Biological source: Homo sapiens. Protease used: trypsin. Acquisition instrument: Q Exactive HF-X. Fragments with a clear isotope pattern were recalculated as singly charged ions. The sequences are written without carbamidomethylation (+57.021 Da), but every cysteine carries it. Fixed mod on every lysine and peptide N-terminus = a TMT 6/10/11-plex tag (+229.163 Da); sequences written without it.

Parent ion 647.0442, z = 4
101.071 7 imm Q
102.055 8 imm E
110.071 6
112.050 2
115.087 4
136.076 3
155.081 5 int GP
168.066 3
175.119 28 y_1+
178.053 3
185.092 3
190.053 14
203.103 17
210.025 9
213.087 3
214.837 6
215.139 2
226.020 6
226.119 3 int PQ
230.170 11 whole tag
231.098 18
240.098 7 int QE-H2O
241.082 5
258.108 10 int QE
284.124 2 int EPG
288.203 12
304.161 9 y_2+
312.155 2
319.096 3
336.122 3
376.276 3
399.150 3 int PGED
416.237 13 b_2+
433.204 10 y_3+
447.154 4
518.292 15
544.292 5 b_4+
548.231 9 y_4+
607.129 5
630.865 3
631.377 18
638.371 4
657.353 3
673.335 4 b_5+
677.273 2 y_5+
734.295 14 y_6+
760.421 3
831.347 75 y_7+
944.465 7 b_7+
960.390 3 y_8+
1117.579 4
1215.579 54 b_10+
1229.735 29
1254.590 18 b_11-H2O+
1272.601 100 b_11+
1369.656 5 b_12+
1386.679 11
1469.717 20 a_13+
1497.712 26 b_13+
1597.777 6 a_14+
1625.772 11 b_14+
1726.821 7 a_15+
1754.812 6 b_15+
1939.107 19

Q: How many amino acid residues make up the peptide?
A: 22 residues long.

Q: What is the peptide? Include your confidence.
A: ADAGEDRVGDGPQQEPGEDEER
Confidence in the match: near certain